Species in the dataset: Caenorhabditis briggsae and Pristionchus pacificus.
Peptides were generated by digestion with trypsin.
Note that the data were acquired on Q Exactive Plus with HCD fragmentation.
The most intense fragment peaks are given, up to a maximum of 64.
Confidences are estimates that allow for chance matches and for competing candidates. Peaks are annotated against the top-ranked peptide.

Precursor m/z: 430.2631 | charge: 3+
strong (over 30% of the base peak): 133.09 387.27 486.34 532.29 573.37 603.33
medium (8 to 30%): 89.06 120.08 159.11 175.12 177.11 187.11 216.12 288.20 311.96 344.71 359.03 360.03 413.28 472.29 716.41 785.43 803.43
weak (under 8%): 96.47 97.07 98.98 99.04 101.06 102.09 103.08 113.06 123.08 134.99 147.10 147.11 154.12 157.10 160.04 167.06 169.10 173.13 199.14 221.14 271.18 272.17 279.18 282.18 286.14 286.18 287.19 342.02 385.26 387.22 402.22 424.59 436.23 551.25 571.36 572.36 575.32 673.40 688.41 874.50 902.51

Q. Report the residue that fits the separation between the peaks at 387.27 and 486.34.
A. Taking the difference yields 99.07, in agreement with valine (V), residue mass 99.07.

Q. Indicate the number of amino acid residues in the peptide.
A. Its length is 11 residues.

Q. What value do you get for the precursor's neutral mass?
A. 1287.767 Da, found by subtracting 1.00728 from the m/z and multiplying the difference by 3.

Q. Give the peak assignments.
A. {"y1": 175.12, "y2": 288.20, "y3": 387.27, "y4": 486.34, "y5": 573.37, "y5^2+": 287.19, "y10^2+": 571.36, "b4": 532.29, "b5": 603.33, "b6": 716.41, "b7": 803.43, "b7^2+": 402.22, "b8": 902.51, "y2-NH3": 271.18, "b7-H2O": 785.43, "a6": 688.41, "internal-SV-CO": 159.11, "internal-SV-H2O": 169.10, "internal-SV": 187.11, "internal-VV": 199.14, "internal-SVV": 286.18, "immonium F": 120.08}

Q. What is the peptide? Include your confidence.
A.
1) FRLDAISVVLR (confidence 99%)

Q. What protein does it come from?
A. Del-9 (WBGene00095216, A0A2A6CTU1, Pristionchus pacificus), residues 1108 to 1118.